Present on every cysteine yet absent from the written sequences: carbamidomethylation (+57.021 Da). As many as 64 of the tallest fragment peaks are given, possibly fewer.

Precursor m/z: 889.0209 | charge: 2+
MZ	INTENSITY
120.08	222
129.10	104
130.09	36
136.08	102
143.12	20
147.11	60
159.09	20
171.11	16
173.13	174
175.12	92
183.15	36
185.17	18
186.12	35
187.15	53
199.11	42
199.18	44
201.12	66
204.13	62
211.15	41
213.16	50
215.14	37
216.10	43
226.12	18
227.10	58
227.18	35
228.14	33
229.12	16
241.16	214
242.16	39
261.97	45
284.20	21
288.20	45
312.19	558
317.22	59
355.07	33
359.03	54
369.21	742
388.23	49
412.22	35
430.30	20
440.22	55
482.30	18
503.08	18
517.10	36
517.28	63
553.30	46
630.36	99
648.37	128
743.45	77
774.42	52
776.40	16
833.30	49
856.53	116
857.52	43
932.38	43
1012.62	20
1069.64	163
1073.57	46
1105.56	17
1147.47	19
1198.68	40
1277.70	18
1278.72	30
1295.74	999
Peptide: [+27.9949]-LVAGLPEGGVLLLENVR
Estimated confidence: probable, 90%
Precursor mass error: +7.1 ppm
Share of listed intensity explained: 69%
Cleavages seen: 13 of 16
Order not fixed by the main ion series: L1-V2, G9-V10, N15-V16
Fragment matches: [(175.12, "y1"), (388.23, "y3"), (517.28, "y4"), (630.36, "y5"), (743.45, "y6"), (856.53, "y7"), (1012.62, "y9"), (1069.64, "y10"), (1198.68, "y11"), (1295.74, "y12"), (648.37, "y12 2+"), (241.16, "b2"), (312.19, "b3"), (369.21, "b4"), (482.30, "b5"), (1278.72, "y12-NH3"), (213.16, "a2"), (284.20, "a3"), (143.12, "internal VA-CO"), (171.11, "internal VA"), (183.15, "internal LP-CO"), (199.11, "internal PE-CO"), (199.18, "internal LL-CO"), (211.15, "internal LP"), (227.10, "internal PE"), (227.18, "internal LL"), (228.14, "internal VAG"), (440.22, "internal PEGGV"), (553.30, "internal PEGGVL")]

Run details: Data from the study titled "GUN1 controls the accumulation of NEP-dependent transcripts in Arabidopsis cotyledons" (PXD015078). Sample organism: Arabidopsis thaliana. The sample: strain: Col-0; genotype: wild type; material: seedlings (cotyledons); treatment: none (no lincomycin); time: 6 days after sowing; extract: soluble protein fraction. The protein sample was treated with trypsin for digestion. For these measurements the instrument was Q Exactive.